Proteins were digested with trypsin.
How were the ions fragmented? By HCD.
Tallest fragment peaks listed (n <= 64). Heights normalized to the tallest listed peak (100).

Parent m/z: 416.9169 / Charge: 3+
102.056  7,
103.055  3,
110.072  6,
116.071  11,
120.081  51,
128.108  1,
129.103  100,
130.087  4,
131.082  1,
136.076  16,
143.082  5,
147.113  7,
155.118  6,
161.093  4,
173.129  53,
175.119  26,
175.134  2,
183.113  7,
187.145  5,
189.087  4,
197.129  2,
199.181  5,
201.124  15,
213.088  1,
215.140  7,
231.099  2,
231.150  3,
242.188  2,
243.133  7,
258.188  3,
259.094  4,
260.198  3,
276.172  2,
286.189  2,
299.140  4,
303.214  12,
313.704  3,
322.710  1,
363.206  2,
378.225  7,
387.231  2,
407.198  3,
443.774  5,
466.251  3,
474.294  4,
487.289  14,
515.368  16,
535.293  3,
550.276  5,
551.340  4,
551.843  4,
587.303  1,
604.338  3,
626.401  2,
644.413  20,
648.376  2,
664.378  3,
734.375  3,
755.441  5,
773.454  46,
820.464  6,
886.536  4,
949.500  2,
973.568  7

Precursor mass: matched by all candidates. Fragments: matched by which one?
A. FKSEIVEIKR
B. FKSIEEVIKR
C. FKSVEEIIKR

B. b and y ion matches: 11 for A, 16 for B and 9 for C.

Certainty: 0.99
Peak labels: [(173.129, "internal SI-CO"), (120.081, "immonium F"), (773.454, "y6"), (175.119, "y1"), (644.413, "y5"), (515.368, "y4"), (201.124, "internal SI"), (487.289, "y8^2"), (303.214, "y2"), (215.140, "internal IE-CO"), (102.056, "immonium E"), (183.113, "internal SI-H2O"), (243.133, "internal IE"), (973.568, "y8"), (378.225, "y6-H2O^2"), (755.441, "y6-H2O"), (443.774, "y7^2"), (886.536, "y7"), (259.094, "internal EE"), (551.843, "y9^2 M+1"), (551.340, "y9^2"), (258.188, "y4^2"), (734.375, "b6"), (313.704, "y5-H2O^2"), (242.188, "internal IK"), (626.401, "y5-H2O"), (387.231, "y6^2"), (276.172, "b2"), (363.206, "b3"), (286.189, "y2-NH3"), (231.099, "internal EE-CO"), (322.710, "y5^2")]